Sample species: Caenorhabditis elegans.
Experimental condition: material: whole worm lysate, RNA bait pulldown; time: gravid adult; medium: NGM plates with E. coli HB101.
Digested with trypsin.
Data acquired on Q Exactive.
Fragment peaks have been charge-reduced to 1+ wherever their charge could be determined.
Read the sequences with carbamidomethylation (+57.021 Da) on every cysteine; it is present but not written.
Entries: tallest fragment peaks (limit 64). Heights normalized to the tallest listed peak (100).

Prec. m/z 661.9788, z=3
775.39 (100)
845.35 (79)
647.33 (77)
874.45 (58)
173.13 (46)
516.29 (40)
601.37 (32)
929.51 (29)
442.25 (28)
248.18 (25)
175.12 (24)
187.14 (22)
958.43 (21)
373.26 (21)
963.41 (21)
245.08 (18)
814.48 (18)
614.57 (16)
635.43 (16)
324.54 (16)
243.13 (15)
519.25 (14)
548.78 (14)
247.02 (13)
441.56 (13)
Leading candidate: QQLDSFDEFVQMNVQR (0.90)
Mods: none
Chemical formula: C85H130N24O29S
Monoisotopic mass: 1982.9156 Da
Precursor error: -0.5 ppm
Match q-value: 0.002
Protein: DNA-directed RNA polymerase II subunit RPB2 (rpb-2, Q10578)
Residues: 49-64
Order not fixed by the main ion series: Q1-E8, N13-Q15
Explained peaks: 175.12 -> y1; 516.29 -> y4; 647.33 -> y5; 775.39 -> y6; 874.45 -> y7; 963.41 -> b8; 245.08 -> int(DE)